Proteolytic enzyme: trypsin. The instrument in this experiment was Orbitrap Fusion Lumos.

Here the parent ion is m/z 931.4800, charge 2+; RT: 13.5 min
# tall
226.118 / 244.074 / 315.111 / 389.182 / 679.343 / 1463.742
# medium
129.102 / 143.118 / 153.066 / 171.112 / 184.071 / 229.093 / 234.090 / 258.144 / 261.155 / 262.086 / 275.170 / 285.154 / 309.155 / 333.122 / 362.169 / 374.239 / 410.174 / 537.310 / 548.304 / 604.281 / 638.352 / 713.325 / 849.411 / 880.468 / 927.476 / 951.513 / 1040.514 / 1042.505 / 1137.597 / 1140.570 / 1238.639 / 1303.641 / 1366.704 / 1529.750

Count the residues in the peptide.
Residues: 17.

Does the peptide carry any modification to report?
No, nothing to report.

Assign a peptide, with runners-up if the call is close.
GINNPGATWAELTYLNK
Reliability: 99%

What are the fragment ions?
y1-H2O at 129.102, a2 at 143.118, b2 at 171.112, int. PGA at 226.118, y2 at 261.155, b3 at 285.154, y3 at 374.239, y4 at 537.310, y5 at 638.352, y7 at 880.468, y8 at 951.513, y9 at 1137.597, y10 at 1238.639, y12 at 1366.704, y13 at 1463.742

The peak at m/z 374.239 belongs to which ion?
The ion y3 accounts for m/z 374.239: the last 3 residues (LNK), charge 1+.

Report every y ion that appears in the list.
y2, y3, y4, y5, y7, y8, y9, y10, y12 and y13.

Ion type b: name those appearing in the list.
b2 and b3.